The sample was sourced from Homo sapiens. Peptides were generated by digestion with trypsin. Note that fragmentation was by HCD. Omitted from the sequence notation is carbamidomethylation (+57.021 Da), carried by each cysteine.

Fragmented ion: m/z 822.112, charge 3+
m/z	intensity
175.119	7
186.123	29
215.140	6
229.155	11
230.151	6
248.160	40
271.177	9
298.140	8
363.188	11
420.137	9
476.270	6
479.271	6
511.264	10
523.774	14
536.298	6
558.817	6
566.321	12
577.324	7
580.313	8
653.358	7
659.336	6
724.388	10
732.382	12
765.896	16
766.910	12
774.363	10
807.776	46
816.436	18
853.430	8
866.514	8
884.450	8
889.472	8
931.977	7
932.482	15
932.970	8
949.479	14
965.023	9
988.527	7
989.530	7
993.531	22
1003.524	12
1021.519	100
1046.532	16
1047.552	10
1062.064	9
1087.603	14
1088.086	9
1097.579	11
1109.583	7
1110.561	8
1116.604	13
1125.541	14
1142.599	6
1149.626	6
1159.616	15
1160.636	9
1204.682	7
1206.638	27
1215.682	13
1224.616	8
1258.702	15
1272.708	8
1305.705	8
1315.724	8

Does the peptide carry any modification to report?
Yes. To be listed: carbamylation on the N-terminus.

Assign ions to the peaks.
186.123 internal GK; 215.140 internal TI; 230.151 y2-H2O; 248.160 y2; 271.177 b2; 298.140 internal PAE; 363.188 y3; 476.270 y4; 479.271 b4; 511.264 y9++; 523.774 b11++; 536.298 b5; 577.324 y5; 580.313 b12++; 653.358 y12++; 659.336 internal PAEFTI; 724.388 y6; 766.910 y15++; 816.436 parent-NH3+++; 853.430 y7; 932.482 b9; 965.023 y19++; 989.530 b10; 993.531 y20++; 1003.524 y9-H2O; 1021.519 y9; 1046.532 b11; 1062.064 y21++; 1097.579 y22++; 1142.599 b12-NH3; 1149.626 y10; 1159.616 b12; 1206.638 y11; 1258.702 b13; 1305.705 y12; 1315.724 b14

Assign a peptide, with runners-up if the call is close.
- [Carbamyl]-VKAHGPGLEGGLVGKPAEFTIDTK - 99%

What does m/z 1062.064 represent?
The ion observed at m/z 1062.064 is y21++. It represents the last 21 residues (HGPGLEGGLVGKPAEFTIDTK), charge 2+.

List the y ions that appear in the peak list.
y2, y3, y4, y5, y6, y7, y9, y10, y11, y12, y15, y19, y20, y21 and y22.

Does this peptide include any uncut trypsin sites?
missed=1; after K2.